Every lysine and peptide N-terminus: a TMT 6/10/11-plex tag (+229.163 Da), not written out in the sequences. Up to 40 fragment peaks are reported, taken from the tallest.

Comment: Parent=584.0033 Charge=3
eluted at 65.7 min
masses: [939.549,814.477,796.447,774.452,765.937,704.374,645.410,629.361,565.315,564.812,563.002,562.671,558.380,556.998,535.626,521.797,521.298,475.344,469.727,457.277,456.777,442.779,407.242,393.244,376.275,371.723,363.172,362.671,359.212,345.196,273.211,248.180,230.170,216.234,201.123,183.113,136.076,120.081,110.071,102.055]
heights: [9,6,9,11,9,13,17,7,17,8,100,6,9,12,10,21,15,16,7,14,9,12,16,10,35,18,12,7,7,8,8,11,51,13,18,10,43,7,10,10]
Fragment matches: 376.28 y1, 475.34 y2, 371.72 b4^2, 407.24 b5^2, 456.78 b6^2, 521.30 b7^2, 564.81 b8^2, 558.38 y3-CH4SO, 645.41 y4-CH4SO, 774.45 y5-CH4SO, 796.45 b5-NH3, 562.67 p-CH4SO^3, 102.06 Imm-E, 230.17 intact tag
Interpretation: RVQEAVESM[Oxidation]VK
Estimated confidence: 99%
Also possible: none close
Modified residues: oxidation on M9
Chemical formula: C69[13C]8H134N18[15N]2O23S
Precursor error: +1.2 ppm
Share of listed intensity explained: 36%
Bond coverage: 7 of 10
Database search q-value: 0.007
Protein match: Protein FAM136A (FAM136A, Q96C01)
Location: 8-18
Measured neutral mass: 1748.988 Da
Peptide ends: one end was not made by the enzyme

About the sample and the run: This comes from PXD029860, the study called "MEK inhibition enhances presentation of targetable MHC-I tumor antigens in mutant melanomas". The specimen is from Homo sapiens. Recorded for this sample: strain: SK-MEL-2; material: melanoma cells. Proteins were digested with trypsin. Tandem mass spectra were obtained on Orbitrap Exploris 480 by means of HCD fragmentation.